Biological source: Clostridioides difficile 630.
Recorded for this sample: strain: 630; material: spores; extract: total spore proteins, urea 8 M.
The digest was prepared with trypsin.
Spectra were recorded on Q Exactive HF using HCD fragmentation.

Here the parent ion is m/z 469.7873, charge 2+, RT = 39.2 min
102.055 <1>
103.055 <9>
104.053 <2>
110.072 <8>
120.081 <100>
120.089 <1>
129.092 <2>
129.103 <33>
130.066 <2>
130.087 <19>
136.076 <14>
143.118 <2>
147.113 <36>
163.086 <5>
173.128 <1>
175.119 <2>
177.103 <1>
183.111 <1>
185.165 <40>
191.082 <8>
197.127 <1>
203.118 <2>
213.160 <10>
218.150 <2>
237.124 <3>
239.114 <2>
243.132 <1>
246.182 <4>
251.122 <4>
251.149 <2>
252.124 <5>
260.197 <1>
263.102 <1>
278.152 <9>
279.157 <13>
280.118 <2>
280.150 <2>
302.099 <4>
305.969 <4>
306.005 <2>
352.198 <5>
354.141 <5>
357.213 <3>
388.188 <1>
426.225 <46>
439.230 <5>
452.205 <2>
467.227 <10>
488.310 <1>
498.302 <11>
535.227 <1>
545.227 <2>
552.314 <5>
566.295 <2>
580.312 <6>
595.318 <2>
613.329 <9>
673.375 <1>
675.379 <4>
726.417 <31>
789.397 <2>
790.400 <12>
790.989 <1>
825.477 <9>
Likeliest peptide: IVIDTHLK [98%]
PTMs: none; Theoretical neutral mass: 937.5597 Da; Cleavages seen: 6 of 7; Source protein: Riboflavin biosynthesis protein RibD (ribD, Q186Q7); Protein positions: 226-233; Measured neutral mass: 937.560 Da
Peaks accounted for: immonium H at 110.072; y1-H2O at 129.103; y1-NH3 at 130.087; y1 at 147.113; a2 at 185.165; b2 at 213.160; y2 at 260.197; int. THL at 352.198; int. DTH at 354.141; int. IDTH at 467.227; y4 at 498.302; y5-H2O at 595.318; y5 at 613.329; y6 at 726.417; y7 at 825.477